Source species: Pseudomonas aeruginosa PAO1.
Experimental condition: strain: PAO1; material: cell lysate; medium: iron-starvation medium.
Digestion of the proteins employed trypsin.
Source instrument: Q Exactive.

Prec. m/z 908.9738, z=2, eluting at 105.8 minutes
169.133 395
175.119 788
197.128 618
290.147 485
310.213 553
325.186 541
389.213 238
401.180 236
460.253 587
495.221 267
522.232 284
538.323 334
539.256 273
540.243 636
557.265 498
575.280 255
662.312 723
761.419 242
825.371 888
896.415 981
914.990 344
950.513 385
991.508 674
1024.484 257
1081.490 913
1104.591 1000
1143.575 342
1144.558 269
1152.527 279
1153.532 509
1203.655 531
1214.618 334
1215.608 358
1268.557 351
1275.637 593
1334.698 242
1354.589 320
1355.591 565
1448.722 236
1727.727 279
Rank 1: SAPLNMVITETGAATAAAK
Confidence in the match: 90%
Calculated mass: 1815.9400 Da
Intensity explained: 18%
Backbone bonds with an ion: 7 of 18
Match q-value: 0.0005
Protein: Glyceraldehyde-3-phosphate dehydrogenase (PA3001, Q9HZK4)
Residues: 320-338
Species: Pseudomonas aeruginosa
Observed mass: 1815.933 Da
Residues the ladder does not order: S1-L4, T9-E10, T11-G12, A13-K19
Fragment assignments: y9 = 761.419; y11 +TE = 991.508; y12 +I = 1104.591; y13 +V = 1203.655; y14 +M = 1334.698; y15 +N = 1448.722; b12 = 1214.618